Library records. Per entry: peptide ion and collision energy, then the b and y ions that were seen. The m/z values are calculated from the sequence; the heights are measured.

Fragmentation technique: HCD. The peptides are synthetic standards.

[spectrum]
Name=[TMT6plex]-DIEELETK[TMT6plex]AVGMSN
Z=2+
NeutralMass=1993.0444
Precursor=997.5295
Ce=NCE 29
# m/z (Th), Int., label
133.061, 30, y1+
220.093, 60, y2+
345.197, 480, b1+
408.155, 20, y4+
458.281, 170, b2+
507.223, 50, y5+
578.260, 30, y6+
587.324, 250, b3+
708.903, 460, b8++
716.366, 260, b4+
744.422, 799, b9++
793.956, 999, b10++
822.466, 579, b11++
829.450, 130, b5+
887.987, 619, b12++
931.503, 509, b13++
935.518, 60, y7+
958.493, 260, b6+
1036.566, 170, y8+
1059.541, 70, b7+
1165.608, 80, y9+
1278.693, 80, y10+
1407.735, 70, y11+
1416.799, 40, b8+
1536.778, 80, y12+
1649.862, 30, y13+

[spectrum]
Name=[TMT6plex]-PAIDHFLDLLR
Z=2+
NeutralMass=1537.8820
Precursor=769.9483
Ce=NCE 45
# m/z (Th), Int., label
175.119, 849, y1+
288.203, 120, y2+
327.223, 40, b1+
382.219, 490, b5++
398.260, 360, b2+
401.287, 789, y3+
455.753, 140, b6++
511.344, 170, b3+
516.314, 100, y4+
569.808, 170, b8++
626.371, 999, b4+
629.398, 40, y5+
763.430, 220, b5+
776.466, 50, y6+
913.525, 500, y7+
1028.552, 40, y8+
1138.609, 40, b8+

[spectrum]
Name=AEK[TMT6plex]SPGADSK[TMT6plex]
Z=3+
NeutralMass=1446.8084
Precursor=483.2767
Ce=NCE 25
# m/z (Th), Int., label
201.087, 80, b2+
279.676, 100, b3++
323.192, 50, b4++
371.718, 80, b5++
376.276, 370, y1+
400.229, 70, b6++
402.227, 999, y6++
435.748, 230, b7++
445.743, 90, y7++
463.308, 250, y2+
493.261, 130, b8++
558.345, 160, b3+
578.335, 500, y3+
624.372, 150, y8++
645.377, 500, b4+
649.372, 150, y4+
706.393, 190, y5+
803.446, 240, y6+

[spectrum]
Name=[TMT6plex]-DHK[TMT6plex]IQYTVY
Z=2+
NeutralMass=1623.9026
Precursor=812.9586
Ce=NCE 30
# m/z (Th), Int., label
182.081, 20, y1+
281.150, 30, y2+
345.197, 290, b1+
476.803, 240, b4++
482.256, 60, b2+
540.832, 649, b5++
622.364, 619, b6++
672.887, 999, b7++
722.422, 729, b8++
839.514, 40, b3+
952.598, 40, b4+
1080.657, 30, b5+
1143.661, 30, y7+
1243.720, 20, b6+
1280.720, 80, y8+

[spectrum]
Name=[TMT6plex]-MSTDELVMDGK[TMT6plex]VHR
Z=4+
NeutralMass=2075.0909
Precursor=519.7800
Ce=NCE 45
# m/z (Th), Int., label
175.119, 659, y1+
312.178, 80, y2+
361.211, 260, b1+
384.756, 20, y4++
411.246, 40, y3+
413.266, 739, y5++
448.243, 200, b2+
470.780, 260, y6++
536.300, 529, y7++
549.290, 130, b3+
585.834, 300, y8++
642.376, 60, y9++
664.317, 999, b4+
793.360, 649, b5+
825.526, 20, y5+
906.444, 90, b6+
940.553, 20, y6+
1005.512, 10, b7+
1071.593, 20, y7+

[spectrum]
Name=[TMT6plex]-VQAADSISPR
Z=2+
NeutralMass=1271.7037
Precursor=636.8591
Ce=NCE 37
# m/z (Th), Int., label
175.119, 270, y1+
272.172, 170, y2+
329.239, 320, b1+
359.204, 70, y3+
457.297, 230, b2+
472.288, 30, y4+
528.334, 190, b3+
559.320, 999, y5+
599.371, 130, b4+
674.347, 70, y6+
714.398, 739, b5+
745.384, 110, y7+
801.430, 549, b6+
816.421, 200, y8+
914.514, 190, b7+
944.480, 440, y9+
1001.547, 170, b8+

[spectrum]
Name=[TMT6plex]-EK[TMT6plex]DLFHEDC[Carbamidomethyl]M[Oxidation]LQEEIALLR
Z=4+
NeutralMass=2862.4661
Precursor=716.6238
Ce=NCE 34
# m/z (Th), Int., label
175.119, 140, y1+
288.203, 90, y2+
401.287, 120, y3+
410.241, 50, b6+++
416.252, 160, b3++
453.255, 90, b7+++
472.324, 320, y4+
472.794, 30, b4++
486.280, 30, y8++
491.598, 420, b8+++
542.822, 20, y9++
544.941, 509, b9+++
546.329, 190, b5++
585.408, 260, y5+
593.953, 999, b10+++
614.858, 250, b6++
631.648, 210, b11+++
674.334, 230, b12+++
679.379, 200, b7++
696.355, 230, y11++
714.451, 390, y6+
736.893, 310, b8++
760.362, 160, b14+++
816.908, 160, b9++
831.498, 30, b3+
843.493, 599, y7+
859.431, 30, b17+++
890.426, 170, b10++
946.968, 110, b11++
971.552, 360, y8+
1010.997, 20, b12++
1084.636, 130, y9+
1231.672, 20, y10+

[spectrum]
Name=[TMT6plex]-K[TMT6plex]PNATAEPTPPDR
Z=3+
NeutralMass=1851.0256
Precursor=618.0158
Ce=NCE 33
# m/z (Th), Int., label
175.119, 430, y1+
242.629, 50, y4++
294.218, 320, b1++
341.680, 50, y6++
387.199, 30, y3+
399.766, 120, b3++
435.284, 140, b4++
484.251, 200, y4+
485.808, 310, b5++
521.326, 280, b6++
585.848, 999, b7++
587.428, 240, b1+
633.310, 40, y12++
634.374, 130, b8++
682.352, 569, y6+
684.898, 320, b9++
811.394, 70, y7+
839.464, 140, b12++
869.561, 10, b4+
882.432, 120, y8+
970.609, 20, b5+
983.479, 60, y9+
1041.646, 20, b6+
1054.516, 30, y10+
1168.559, 20, y11+
1170.688, 80, b7+
1265.612, 170, y12+

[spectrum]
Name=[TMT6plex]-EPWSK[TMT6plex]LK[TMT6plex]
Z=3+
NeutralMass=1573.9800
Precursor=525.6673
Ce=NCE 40
# m/z (Th), Int., label
359.213, 579, b1+
376.276, 200, y1+
423.812, 30, y3++
456.266, 40, b2+
467.328, 130, y4++
489.360, 140, y2+
543.821, 70, b5++
560.368, 110, y5++
600.363, 50, b6++
608.895, 999, y6++
642.345, 40, b3+
729.377, 30, b4+
846.618, 20, y3+
933.650, 60, y4+
1119.729, 20, y5+
1216.782, 20, y6+

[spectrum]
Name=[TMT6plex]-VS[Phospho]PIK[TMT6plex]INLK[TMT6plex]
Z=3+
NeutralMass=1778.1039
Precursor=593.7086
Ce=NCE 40
# m/z (Th), Int., label
329.239, 410, b1+
376.276, 360, y1+
489.360, 170, y2+
496.237, 110, b2+
532.320, 70, b5++
537.376, 230, y5++
588.862, 30, b6++
603.403, 290, y3+
642.444, 999, y7++
645.883, 30, b7++
702.425, 10, b8++
706.374, 20, b4+
716.487, 170, y4+
1073.745, 20, y5+

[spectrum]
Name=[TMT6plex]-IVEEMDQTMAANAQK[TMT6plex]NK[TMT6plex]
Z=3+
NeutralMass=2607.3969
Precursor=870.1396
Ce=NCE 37
# m/z (Th), Int., label
343.254, 999, b1+
376.276, 400, y1+
442.323, 450, b2+
488.321, 30, y4++
490.319, 250, y2+
523.840, 50, y5++
571.365, 519, b3+
580.861, 50, y6++
616.380, 40, y7++
651.898, 40, y8++
700.408, 769, b4+
717.419, 30, y9++
831.448, 280, b5+
847.577, 150, y3+
946.475, 589, b6+
975.635, 70, y4+
1046.672, 50, y5+
1074.534, 200, b7+
1133.582, 40, y16++
1160.715, 80, y6+
1175.582, 100, b8+
1231.752, 100, y7+
1302.789, 60, y8+
1306.622, 50, b9+
1377.659, 30, b10+
1433.830, 50, y9+
1448.696, 30, b11+

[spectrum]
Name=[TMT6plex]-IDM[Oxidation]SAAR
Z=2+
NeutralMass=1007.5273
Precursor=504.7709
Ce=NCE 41
# m/z (Th), Int., label
175.119, 999, y1+
246.156, 64, y2+
317.193, 354, y3+
343.254, 236, b1+
404.225, 301, y4+
458.281, 719, b2+
551.261, 64, y5+
605.317, 64, b3+
692.349, 97, b4+
763.386, 64, b5+
834.423, 11, b6+

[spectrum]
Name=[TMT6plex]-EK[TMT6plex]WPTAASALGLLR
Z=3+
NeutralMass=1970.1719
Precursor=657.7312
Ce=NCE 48
# m/z (Th), Int., label
175.119, 999, y1+
288.203, 120, y2+
358.739, 390, b2++
359.213, 529, b1+
365.235, 40, y7++
401.287, 60, y3+
451.779, 360, b3++
458.309, 150, y4+
500.305, 40, b4++
550.829, 290, b5++
571.393, 80, y5+
586.347, 320, b6++
621.866, 260, b7++
642.430, 60, y6+
665.382, 300, b8++
700.901, 80, b9++
716.471, 130, b2+
729.462, 120, y7+
757.443, 20, b10++
800.499, 100, y8+
871.536, 120, y9+
902.550, 50, b3+
972.584, 80, y10+
1069.636, 210, y11+
1171.688, 10, b6+
1255.716, 40, y12+